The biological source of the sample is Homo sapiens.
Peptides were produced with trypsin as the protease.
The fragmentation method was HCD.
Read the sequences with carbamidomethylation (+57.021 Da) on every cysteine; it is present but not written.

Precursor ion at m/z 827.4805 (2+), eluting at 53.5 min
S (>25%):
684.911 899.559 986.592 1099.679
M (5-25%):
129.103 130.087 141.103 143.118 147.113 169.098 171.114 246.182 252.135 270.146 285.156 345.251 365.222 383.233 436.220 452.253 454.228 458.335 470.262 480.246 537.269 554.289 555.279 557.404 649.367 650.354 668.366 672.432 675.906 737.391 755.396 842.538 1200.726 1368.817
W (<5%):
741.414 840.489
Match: GLN[Deamidated]PATLSGGIDVLVVK [99%]
Explained intensity: 93% | Bond coverage: 13 of 16 | Protein match: Phosphatidate phosphatase LPIN3 (LPIN3, Q9BQK8) | Protein positions: 21-37 | Species: Homo sapiens | Neutral mass: 1652.946 Da | Order not fixed by the main ion series: G1-L2, P4-A5, G10-I11
Matched peaks: y1-H2O+ at 129.10, y1-NH3+ at 130.09, internal PA-CO at 141.10, a2+ at 143.12, y1+ at 147.11, internal PA at 169.10, b2+ at 171.11, y2+ at 246.18, internal PAT-H2O at 252.14, internal PAT at 270.15, y3+ at 345.25, internal PATL at 383.23, b5-H2O+ at 436.22, b5+ at 454.23, y4+ at 458.34, internal PATLS at 470.26, b6-H2O+ at 537.27, b6+ at 555.28, y5+ at 557.40, b7-H2O+ at 650.35, b7+ at 668.37, y6+ at 672.43, y14-H2O++ at 675.91, y14++ at 684.91, b8-H2O+ at 737.39, b8+ at 755.40, y8+ at 842.54, y9+ at 899.56, y10+ at 986.59, y11+ at 1099.68, y12+ at 1200.73, y14+ at 1368.82